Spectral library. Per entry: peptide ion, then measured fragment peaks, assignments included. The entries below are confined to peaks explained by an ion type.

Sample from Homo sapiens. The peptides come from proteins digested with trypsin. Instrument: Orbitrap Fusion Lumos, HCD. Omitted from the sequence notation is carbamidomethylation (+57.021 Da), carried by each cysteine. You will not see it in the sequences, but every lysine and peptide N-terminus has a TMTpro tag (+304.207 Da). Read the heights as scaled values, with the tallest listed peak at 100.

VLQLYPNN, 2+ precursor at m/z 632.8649
136.076 27.2 "immonium Y"
184.108 8.6 "int(PN-28)"
212.103 49.6 "int(PN)"
229.093 3.1 "y2-18"
230.077 9.9 "y2-17"
242.150 1.9 "int(LQ)"
247.104 24.3 "y2"
261.124 1.9 "int(YP)"
305.214 9.7 "cleaved tag"
326.146 5.3 "y3-18"
327.130 32.6 "y3-17"
344.156 77.1 "y3"
376.288 12.5 "a1"
404.283 43.5 "b1"
489.373 2.0 "a2"
490.194 2.5 "y4-17"
507.220 4.5 "y4"
517.367 32.3 "b2"
617.431 10.9 "a3"
645.426 100.0 "b3"
730.515 12.8 "a4"
758.509 84.2 "b4"
893.577 14.5 "a5"
904.545 1.3 "b5-17"
921.572 26.6 "b5"
How sure: 0.99

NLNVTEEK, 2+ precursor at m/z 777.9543
305.214 41.7 "cleaved tag"
391.264 6.3 "a1"
419.258 80.0 "b1"
451.321 78.2 "y1"
504.347 15.5 "a2"
532.342 41.8 "b2"
562.352 10.6 "y2-18"
580.363 52.9 "y2"
618.389 5.1 "a3"
646.385 98.7 "b3"
709.405 43.2 "y3"
717.458 23.2 "a4"
745.454 73.6 "b4"
768.948 36.1 "p-18^2+"
769.441 77.6 "p-17^2+"
792.443 5.0 "y4-18"
810.453 100.0 "y4"
828.488 4.6 "b5-18"
846.500 44.3 "b5"
909.521 42.0 "y5"
947.550 5.1 "a6"
957.532 10.9 "b6-18"
958.522 5.3 "b6-17"
975.542 64.2 "b6"
1006.540 6.4 "y6-17"
1023.565 49.2 "y6"
1087.563 8.3 "b7-17"
1104.586 53.4 "b7"
1136.649 42.4 "y7"
How sure: 0.99

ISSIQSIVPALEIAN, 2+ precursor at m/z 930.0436
141.102 8.8 "int(PA-28)"
157.133 3.8 "int(AL-28)"
169.097 21.7 "int(PA)"
185.128 6.0 "int(AL)"
197.128 3.0 "int(VP)"
204.098 6.8 "y2"
215.139 3.7 "int(LE-28)"
243.134 12.4 "int(LE)"
268.165 3.3 "int(VPA)"
282.181 27.9 "int(PAL)"
314.171 3.7 "int(ALE)"
356.218 4.2 "int(LEI)"
381.250 2.2 "int(IVPA)"
390.304 3.0 "a1"
411.223 66.9 "int(PALE)"
418.298 14.2 "b1"
427.255 3.2 "int(ALEI)"
505.330 6.4 "b2"
524.307 16.5 "int(PALEI)"
574.352 2.1 "b3-18"
592.362 16.5 "b3"
595.345 10.2 "int(PALEIA)"
677.449 4.5 "a4"
687.438 6.8 "b4-18"
705.446 31.7 "b4"
710.371 2.9 "y7-17"
727.399 8.9 "y7"
826.464 3.5 "y8"
833.505 31.8 "b5"
902.526 41.3 "b6-18"
920.537 50.5 "b6"
1005.624 8.3 "a7"
1015.610 38.7 "b7-18"
1033.620 44.1 "b7"
1104.693 4.9 "a8"
1132.688 100.0 "b8"
1413.861 2.3 "b11"
How sure: 0.99

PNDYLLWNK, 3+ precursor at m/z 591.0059
136.076 43.0 "immonium Y"
159.092 72.2 "immonium W"
272.175 6.0 "int(LW-28)"
300.171 4.5 "int(LW)"
305.214 15.6 "cleaved tag"
367.712 17.2 "y3-17^2+"
451.320 50.2 "y1"
516.310 6.8 "b2"
548.337 11.4 "y2-17"
565.363 84.8 "y2"
631.337 100.0 "b3"
734.415 6.3 "y3-17"
751.442 43.3 "y3"
766.404 11.1 "a4"
794.400 99.5 "b4"
864.525 13.0 "y4"
879.488 11.9 "a5"
907.483 84.3 "b5"
992.573 5.2 "a6"
1020.567 33.5 "b6"
How sure: 0.99

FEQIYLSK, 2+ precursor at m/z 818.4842
120.081 3.8 "immonium F"
136.076 2.9 "immonium Y"
305.214 38.8 "cleaved tag"
424.288 19.8 "a1"
451.320 55.1 "y1"
452.283 50.2 "b1"
538.352 87.5 "y2"
553.330 7.3 "a2"
581.326 49.5 "b2"
651.436 61.2 "y3"
681.388 13.4 "a3"
709.384 100.0 "b3"
794.473 22.6 "a4"
809.478 16.9 "p-18^2+"
814.499 98.2 "y4"
822.468 98.2 "b4"
927.583 34.8 "y5"
957.535 10.9 "a5"
985.531 95.2 "b5"
1038.614 4.7 "y6-17"
1055.641 23.0 "y6"
1070.621 7.1 "a6"
1098.615 69.8 "b6"
1166.672 6.1 "y7-18"
1167.638 7.1 "b7-18"
1184.682 25.7 "y7"
1185.651 23.5 "b7"
How sure: 0.99